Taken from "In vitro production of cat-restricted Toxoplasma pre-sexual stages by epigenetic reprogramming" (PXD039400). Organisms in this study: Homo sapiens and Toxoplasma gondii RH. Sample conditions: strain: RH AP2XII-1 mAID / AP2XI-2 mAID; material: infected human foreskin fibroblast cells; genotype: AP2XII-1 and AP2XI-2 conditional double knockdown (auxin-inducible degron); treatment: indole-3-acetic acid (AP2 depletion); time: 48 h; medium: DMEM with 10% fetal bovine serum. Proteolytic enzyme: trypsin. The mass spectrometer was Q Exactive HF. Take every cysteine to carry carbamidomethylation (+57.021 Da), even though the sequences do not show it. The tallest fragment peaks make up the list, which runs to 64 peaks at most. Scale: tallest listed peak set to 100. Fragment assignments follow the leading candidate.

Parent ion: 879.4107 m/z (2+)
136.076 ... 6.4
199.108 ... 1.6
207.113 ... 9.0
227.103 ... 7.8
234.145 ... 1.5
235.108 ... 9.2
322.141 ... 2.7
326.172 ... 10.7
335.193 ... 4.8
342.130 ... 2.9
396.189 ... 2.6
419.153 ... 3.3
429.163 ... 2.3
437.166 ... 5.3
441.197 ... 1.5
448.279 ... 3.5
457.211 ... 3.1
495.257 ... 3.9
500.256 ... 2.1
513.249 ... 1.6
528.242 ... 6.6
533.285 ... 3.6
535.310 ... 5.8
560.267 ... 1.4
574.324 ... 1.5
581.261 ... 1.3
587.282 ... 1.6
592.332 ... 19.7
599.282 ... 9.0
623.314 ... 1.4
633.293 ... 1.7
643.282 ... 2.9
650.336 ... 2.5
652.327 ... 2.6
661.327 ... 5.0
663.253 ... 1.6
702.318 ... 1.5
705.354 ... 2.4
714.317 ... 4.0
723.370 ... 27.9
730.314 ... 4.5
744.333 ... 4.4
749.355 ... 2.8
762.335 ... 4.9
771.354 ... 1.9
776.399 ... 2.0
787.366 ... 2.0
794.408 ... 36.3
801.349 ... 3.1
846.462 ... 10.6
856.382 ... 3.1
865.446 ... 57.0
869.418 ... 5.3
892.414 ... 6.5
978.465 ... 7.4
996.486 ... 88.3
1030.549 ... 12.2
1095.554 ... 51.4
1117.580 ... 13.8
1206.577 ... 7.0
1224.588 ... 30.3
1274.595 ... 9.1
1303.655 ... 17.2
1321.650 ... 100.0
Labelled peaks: 234.145 y2, 335.193 y3, 448.279 y4, 535.310 y5, 592.332 y6, 723.370 y7, 794.408 y8, 865.446 y9, 996.486 y10, 1095.554 y11, 1224.588 y12, 1321.650 y13, 661.327 y13++, 235.108 b2, 322.141 b3, 437.166 b4, 762.335 b7, 574.324 y6-H2O, 705.354 y7-H2O, 776.399 y8-H2O, 978.465 y10-H2O, 1206.577 y12-H2O, 652.327 y13-H2O++, 419.153 b4-H2O, 207.113 a2, 199.108 internal PE-CO, 227.103 internal PE, 326.172 internal PEV, 342.130 internal DPE, 429.163 internal SDPE, 441.197 internal DPEV, 457.211 internal PEVM, 136.076 imm. Y
Best hit: YASDPEVMAAMGSLTSK
Probability correct: 0.99
Other contenders: none
Mods: none
Elemental formula: C74H120N18O27S2
Explained intensity: 78%
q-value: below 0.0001
Residues whose order the peaks leave open: Y1-A2, S16-K17